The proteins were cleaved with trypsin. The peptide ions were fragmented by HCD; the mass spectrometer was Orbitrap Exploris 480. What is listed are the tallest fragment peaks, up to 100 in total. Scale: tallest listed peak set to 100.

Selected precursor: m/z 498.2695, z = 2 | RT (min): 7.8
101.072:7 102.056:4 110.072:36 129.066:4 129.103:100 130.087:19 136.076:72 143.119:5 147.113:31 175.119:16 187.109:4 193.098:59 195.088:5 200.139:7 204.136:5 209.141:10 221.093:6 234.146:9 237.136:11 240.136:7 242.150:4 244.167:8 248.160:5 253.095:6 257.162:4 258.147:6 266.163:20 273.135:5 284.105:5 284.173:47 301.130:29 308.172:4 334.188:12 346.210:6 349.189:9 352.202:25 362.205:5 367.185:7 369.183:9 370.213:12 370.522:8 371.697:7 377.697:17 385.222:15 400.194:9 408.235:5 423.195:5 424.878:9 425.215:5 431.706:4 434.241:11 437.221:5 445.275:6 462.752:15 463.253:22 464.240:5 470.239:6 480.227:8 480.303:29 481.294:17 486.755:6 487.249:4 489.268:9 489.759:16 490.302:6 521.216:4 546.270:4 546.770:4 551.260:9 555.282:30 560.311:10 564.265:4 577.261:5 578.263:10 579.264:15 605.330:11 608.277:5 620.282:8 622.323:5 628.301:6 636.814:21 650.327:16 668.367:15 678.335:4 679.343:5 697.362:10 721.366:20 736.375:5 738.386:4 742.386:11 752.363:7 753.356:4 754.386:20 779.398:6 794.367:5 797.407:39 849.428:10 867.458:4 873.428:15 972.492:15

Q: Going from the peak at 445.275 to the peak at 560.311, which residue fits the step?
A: The gap comes to 115.036. The residue that fits is aspartate (D), residue mass 115.027.

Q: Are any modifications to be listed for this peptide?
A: Modifications to report: none.

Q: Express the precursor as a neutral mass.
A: 994.524 Da, from (m/z − 1.00728) × 2.

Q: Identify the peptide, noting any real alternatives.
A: AGLGHDVAQK, probability 0.99

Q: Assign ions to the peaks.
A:
- y1 +K, 147.113
- y3 +AQ, 346.210
- y4 +V, 445.275
- y5 +D, 560.311
- y6 +H, 697.362
- y6^2, 349.189
- y7 +G, 754.386
- y7^2, 377.697
- y8 +L, 867.458
- y8^2, 434.241
- y9^2 +G, 462.752
- b2 +AG, 129.066
- b3 +L, 242.150
- b6 +GHD, 551.260
- b7 +V, 650.327
- b8 +A, 721.366
- b9 +Q, 849.428
- b9^2, 425.215
- y1-H2O, 129.103
- y1-NH3, 130.087
- y2-H2O, 257.162
- y2-NH3, 258.147
- y6-H2O, 679.343
- y7-H2O, 736.375
- y7-NH3^2, 369.183
- a2, 101.072
- precursor-H2O^2, 489.268
- precursor-NH3^2, 489.759
- int LGH, 308.172
- imm(H), 110.072
Another precursor seems to contribute: GYYHVMHDKNTK (3+, m/z 498.24): b2 221.093, y2 248.160, y3 362.205, y4 490.302, b4 521.216, y5 605.330, b5 620.282, y6 742.386, y7 873.428, y8 972.492